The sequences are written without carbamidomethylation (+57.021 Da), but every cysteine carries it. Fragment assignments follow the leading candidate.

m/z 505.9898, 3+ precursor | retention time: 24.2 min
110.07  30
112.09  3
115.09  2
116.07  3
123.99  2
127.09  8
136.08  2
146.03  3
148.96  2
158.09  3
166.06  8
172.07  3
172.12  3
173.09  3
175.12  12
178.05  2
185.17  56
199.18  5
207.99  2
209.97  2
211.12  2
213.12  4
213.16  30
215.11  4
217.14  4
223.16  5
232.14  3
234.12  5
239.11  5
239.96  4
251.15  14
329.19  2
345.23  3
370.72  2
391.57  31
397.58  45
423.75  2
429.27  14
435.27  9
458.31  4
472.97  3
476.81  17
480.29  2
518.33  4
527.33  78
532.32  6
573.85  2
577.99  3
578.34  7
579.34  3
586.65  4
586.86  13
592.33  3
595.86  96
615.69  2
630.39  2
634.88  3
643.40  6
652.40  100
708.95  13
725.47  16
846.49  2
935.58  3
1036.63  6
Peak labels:
  652.40 y12^2
  595.86 y11^2
  527.33 y10^2
  185.17 a2
  397.58 y11^3
  213.16 b2
  110.07 immonium H
  476.81 y9^2
  725.47 y7
  251.15 int(IH)
  708.95 y13^2
  586.86 y11-H2O^2
  175.12 y1
  435.27 y12^3
  643.40 y12-H2O^2
  1036.63 y10-NH3
  239.11 int(HT)
  223.16 int(IH-CO)
  215.11 y2-NH3
  518.33 y10-H2O^2
  458.31 y4
  158.09 y1-NH3
  345.23 y3
  935.58 y9-NH3
  472.97 y13^3
  173.09 int(TA)
  112.09 immonium R-NH3
  232.14 y2
  329.19 int(TAR)
  211.12 int(HT-CO)
Peptide: VIIHTARPGIIIGR [99%]
Error: +4.4 ppm
Intensity explained: 79%
Bonds covered: 10 of 13
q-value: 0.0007
Species: Candidatus Nitrospira
Measured neutral mass: 1514.948 Da

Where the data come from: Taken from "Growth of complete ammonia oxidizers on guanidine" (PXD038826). Sample origin: Candidatus Nitrospira inopinata. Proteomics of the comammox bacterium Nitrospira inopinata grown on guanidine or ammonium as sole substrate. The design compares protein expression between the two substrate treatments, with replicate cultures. Proteolytic enzyme: trypsin. Data were collected with HCD fragmentation on Q Exactive HF.